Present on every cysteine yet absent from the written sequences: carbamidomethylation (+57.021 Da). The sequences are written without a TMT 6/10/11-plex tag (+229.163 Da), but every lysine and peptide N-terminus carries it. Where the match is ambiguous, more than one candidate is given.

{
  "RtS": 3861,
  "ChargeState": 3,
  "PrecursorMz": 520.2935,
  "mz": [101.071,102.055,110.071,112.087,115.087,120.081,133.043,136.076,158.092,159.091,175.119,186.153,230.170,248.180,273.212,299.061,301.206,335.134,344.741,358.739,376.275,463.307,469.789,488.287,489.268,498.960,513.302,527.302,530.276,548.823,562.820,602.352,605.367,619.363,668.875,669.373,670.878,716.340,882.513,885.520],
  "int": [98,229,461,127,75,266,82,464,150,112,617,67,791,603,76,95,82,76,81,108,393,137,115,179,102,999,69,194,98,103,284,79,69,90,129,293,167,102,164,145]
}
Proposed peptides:
1) KESYSALM[+15.9949]R 98%
Modified residues: oxidation on M8; Calculated mass: 1557.8591 Da; Mass error: -0.2 ppm; Species: Mus musculus; Precursor neutral mass: 1557.859 Da
Ions assigned: 498.960 [prec-CH4SO^3+]; 230.170 [cleaved tag]; 175.119 [y1]; 136.076 [imm(Y)]; 562.820 [b6^2+]; 102.055 [imm(E)]; 527.302 [b5^2+]; 158.092 [y1-NH3]; 112.087 [imm(R-NH3)]; 358.739 [b2^2+]; 619.363 [b7^2+]

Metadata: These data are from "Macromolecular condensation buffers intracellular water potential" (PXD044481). The sample analysed here came from Mus musculus. Lysis in urea, Lys-C/trypsin digestion, TMT10plex labelling, pooled, basic pH reverse-phase fractionation into 18 fractions, nanoLC-MS/MS on Q Exactive Plus, data-dependent acquisition. Sample conditions: material: primary lung fibroblasts; tmt channels: control, hypoosmotic, hyperosmotic, low temperature, high temperature (duplicates) mixed in one run. Proteolysis was carried out with trypsin. Precursors were fragmented using HCD.